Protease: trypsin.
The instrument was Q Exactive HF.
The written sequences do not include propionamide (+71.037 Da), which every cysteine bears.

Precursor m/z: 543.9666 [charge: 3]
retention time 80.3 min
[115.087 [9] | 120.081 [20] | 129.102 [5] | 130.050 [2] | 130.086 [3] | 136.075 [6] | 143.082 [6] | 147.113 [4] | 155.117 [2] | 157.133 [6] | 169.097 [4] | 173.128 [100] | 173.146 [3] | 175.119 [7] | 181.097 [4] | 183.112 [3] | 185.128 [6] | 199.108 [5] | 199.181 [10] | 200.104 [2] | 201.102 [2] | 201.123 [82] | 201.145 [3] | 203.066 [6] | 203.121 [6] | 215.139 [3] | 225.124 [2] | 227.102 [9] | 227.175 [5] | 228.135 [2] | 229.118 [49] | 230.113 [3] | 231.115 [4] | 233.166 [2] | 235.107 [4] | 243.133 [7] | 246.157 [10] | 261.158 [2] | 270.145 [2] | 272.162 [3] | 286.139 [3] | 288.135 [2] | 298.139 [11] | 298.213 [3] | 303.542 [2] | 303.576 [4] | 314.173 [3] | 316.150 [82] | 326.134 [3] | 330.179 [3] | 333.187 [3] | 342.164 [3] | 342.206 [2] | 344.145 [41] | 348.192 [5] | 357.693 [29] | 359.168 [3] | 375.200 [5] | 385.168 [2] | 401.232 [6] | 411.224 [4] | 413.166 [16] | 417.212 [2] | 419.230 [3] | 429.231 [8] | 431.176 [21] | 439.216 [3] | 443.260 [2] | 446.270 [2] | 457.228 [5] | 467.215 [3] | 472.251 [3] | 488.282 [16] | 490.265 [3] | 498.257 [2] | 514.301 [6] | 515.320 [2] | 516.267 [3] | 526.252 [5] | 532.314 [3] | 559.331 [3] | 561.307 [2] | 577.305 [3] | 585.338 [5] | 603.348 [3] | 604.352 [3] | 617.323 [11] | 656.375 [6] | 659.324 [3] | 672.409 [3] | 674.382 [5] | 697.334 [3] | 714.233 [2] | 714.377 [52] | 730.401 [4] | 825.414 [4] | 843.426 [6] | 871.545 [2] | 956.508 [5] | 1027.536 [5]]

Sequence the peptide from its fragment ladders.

Precursor (3+) at m/z 543.9666: neutral mass 1628.878 Da.

y fragments, read from the C-terminus, starting with one water and one proton (19.018):
y1 175.119: +156.101 = R
y2 246.157: +71.038 = A
y3 375.200: +129.043 = E
y4 488.282: +113.082 = L/I
y5 617.323: +129.041 = E
y6 714.377: +97.054 = P
y7 843.426: +129.049 = E
y8 956.508: +113.082 = L/I
y9 1027.536: +71.028 = A
From the last y ion to the whole peptide (MH+): 602.35 = an open gap

The b-ion series, read from the N-terminus, with a start of 1.007 (one proton):
b2 143.082: +142.075 = tentatively A + A
b3 230.113: +87.031 = S
b5 490.265: +260.152 = a gap that could be F + L/I
b6 603.348: +113.083 = L/I
b7 674.382: +71.034 = A

From these steps alone: [142.075]S[260.152]LALEPELEAR. L stands for leucine or isoleucine, which have the same mass.

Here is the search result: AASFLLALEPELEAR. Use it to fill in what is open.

142.075: AA, 142.074 by calculation
260.152: FL, 260.152 by calculation
Calculated mass 1628.877 Da; observed 1628.878 Da.

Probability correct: 99%
Assignments: 115.087 [a(2)]; 120.081 [immonium F]; 143.082 [b(2)]; 175.119 [y(1)]; 230.113 [b(3)]; 246.157 [y(2)]; 298.213 [internal LLA]; 314.173 [internal ALE]; 330.179 [internal SFL-H2O]; 348.192 [internal SFL]; 357.693 [y(6)^2+]; 359.168 [b(4)-H2O]; 375.200 [y(3)]; 411.224 [internal ALEP]; 419.230 [internal ASFL]; 472.251 [b(5)-H2O]; 488.282 [y(4)]; 490.265 [b(5)]; 585.338 [b(6)-H2O]; 603.348 [b(6)]; 617.323 [y(5)]; 656.375 [b(7)-H2O]; 674.382 [b(7)]; 714.377 [y(6)]; 825.414 [y(7)-H2O]; 843.426 [y(7)]; 956.508 [y(8)]; 1027.536 [y(9)]